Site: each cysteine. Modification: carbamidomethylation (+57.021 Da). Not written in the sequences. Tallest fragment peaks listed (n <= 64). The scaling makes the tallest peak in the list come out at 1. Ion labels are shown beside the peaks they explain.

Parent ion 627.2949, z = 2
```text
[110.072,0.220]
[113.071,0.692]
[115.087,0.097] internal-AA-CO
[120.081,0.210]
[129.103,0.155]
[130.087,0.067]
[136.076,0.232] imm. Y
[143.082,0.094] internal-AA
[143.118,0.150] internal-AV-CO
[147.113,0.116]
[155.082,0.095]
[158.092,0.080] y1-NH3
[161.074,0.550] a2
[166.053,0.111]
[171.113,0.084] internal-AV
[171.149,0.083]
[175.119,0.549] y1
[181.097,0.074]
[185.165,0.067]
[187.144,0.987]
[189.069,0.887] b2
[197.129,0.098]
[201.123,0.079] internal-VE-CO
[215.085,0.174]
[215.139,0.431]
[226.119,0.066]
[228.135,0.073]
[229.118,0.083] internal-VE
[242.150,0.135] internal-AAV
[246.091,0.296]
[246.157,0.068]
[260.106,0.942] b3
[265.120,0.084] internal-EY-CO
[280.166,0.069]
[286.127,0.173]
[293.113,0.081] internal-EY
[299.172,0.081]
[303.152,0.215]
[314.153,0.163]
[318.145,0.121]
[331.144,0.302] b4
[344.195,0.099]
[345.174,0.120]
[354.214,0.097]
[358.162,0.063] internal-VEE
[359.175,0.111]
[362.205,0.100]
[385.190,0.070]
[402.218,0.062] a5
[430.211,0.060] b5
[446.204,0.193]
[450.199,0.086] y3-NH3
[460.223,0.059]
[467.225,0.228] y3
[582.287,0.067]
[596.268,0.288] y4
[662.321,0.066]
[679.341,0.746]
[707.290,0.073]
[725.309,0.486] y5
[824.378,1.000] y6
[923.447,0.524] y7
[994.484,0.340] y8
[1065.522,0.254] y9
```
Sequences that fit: {"GMAAVVEEYER": "99%"}
PTMs: none
Formula: C53H84N14O19S
Calculated mass: 1252.5758 Da
Error: -0.4 ppm
Backbone bonds with an ion: 8 of 10
Precursor neutral mass: 1252.575 Da
Residues the ladder does not order: G1-M2, Y9-E10

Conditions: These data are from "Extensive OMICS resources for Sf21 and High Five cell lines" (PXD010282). Species in the dataset: Spodoptera frugiperda and Trichoplusia ni. Recorded for this sample: strain: Sf21; material: cells; extract: tryptic peptides, high pH reversed-phase prefractionated; method: MaxQuant Andromeda peak list, HCD FTMS. The proteins underwent trypsin digestion. Fragment m/z values are singly charged equivalents where a charge could be assigned, and as recorded otherwise.